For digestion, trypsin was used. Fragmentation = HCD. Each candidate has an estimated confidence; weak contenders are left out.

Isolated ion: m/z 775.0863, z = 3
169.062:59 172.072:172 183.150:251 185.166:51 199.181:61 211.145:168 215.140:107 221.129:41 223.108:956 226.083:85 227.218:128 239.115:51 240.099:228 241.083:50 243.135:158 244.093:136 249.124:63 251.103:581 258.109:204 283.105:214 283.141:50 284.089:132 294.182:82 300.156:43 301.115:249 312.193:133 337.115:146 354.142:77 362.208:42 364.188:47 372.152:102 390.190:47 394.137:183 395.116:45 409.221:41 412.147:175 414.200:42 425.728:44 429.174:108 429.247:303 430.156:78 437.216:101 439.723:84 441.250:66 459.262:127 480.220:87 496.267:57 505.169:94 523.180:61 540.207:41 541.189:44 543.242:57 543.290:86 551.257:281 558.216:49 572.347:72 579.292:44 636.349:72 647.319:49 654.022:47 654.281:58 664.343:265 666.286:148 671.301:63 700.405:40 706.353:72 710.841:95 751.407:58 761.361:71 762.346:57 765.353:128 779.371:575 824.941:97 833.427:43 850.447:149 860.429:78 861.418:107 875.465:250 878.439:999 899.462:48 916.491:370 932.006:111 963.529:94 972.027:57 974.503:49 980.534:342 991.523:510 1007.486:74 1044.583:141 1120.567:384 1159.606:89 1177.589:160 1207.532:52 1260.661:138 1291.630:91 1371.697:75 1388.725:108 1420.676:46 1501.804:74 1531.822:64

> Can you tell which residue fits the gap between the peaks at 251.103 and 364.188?
Measured gap 113.085 versus residue mass 113.084: a match to leucine or isoleucine (L/I).

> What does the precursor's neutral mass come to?
2322.237 Da, the result of (m/z minus 1.00728) times 3.

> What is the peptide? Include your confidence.
SYLPLTFIQTDKPLYNPGQK [near certain, 99%]

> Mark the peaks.
  223.11 a2
  251.10 b2
  283.14 internal-PGQ
  294.18 internal-PLT-H2O
  312.19 internal-PLT
  362.21 internal-LTF
  364.19 b3
  429.25 y4
  459.26 internal-PLTF
  543.29 y5
  572.35 internal-PLTFI
  654.02 y17+++
  700.41 internal-PLTFIQ
  706.35 y6
  751.41 y13++
  824.94 y14++
  875.47 y15++
  899.46 y8-NH3
  916.49 y8
  932.01 y16++
  972.03 y17-NH3++
  980.53 y17++
  1044.58 y9
  1159.61 y10
  1260.66 y11
  1371.70 y12-NH3
  1388.73 y12
  1501.80 y13